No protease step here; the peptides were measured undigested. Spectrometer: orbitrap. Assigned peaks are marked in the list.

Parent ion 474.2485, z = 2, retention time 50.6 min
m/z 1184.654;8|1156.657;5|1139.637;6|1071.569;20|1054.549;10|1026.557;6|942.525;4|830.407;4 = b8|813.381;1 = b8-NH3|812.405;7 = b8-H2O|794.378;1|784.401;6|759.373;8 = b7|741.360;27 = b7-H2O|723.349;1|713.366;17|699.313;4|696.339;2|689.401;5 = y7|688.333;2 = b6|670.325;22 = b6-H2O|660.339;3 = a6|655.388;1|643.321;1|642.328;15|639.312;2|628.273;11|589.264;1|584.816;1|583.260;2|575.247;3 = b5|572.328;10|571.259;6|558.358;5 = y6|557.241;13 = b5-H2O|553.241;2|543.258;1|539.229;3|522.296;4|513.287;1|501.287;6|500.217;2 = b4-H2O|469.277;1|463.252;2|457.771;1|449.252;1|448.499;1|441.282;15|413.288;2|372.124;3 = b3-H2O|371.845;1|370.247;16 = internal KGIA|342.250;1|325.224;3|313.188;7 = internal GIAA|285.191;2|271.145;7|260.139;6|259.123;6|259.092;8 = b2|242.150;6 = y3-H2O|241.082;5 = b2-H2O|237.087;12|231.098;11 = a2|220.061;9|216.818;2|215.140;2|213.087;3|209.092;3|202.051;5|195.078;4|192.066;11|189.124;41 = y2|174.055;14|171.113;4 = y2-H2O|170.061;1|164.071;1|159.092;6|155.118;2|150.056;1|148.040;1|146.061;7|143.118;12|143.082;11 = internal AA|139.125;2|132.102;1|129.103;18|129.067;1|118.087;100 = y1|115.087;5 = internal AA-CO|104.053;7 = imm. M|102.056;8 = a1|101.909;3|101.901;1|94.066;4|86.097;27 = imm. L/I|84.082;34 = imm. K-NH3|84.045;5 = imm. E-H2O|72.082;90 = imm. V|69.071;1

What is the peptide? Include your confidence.
EEMKGIAAV, probability 0.99

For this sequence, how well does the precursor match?
The deviation from the calculated m/z of 474.2470 is +3.2 ppm.

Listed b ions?
b2, b5, b6, b7 and b8.

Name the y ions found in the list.
y1, y2, y6 and y7.